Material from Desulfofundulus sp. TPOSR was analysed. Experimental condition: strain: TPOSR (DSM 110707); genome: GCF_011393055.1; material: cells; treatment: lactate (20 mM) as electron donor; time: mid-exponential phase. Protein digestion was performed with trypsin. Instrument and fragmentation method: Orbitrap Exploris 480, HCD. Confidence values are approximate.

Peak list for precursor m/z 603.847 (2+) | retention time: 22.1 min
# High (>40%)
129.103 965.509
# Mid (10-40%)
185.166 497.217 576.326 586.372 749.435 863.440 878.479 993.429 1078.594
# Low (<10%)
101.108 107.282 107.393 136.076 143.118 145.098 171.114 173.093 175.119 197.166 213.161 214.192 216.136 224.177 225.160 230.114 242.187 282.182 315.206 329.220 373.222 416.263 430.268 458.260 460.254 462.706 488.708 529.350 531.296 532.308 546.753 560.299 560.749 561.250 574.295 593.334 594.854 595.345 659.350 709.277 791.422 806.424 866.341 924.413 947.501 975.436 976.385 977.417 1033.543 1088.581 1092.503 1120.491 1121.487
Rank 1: KISEYGLQLR - confident, 99%
Calculated monoisotopic mass: 1205.6768 Da; Source protein: Small ribosomal subunit protein uS4 (rpsD, A0A1M6GAD1); Protein positions: 49-58; Order not shown by the fragments: none
Annotated peaks: 101.108 a1, 136.076 Y immonium, 143.118 int. GL-CO, 171.114 int. GL, 175.119 y1, 214.192 a2, 224.177 b2-H2O, 225.160 b2-NH3, 242.187 b2, 329.220 b3, 416.263 y3, 430.268 a4, 458.260 b4, 460.254 b8²⁺, 529.350 y4, 586.372 y5, 749.435 y6, 878.479 y7, 947.501 y8-H2O, 965.509 y8, 1078.594 y9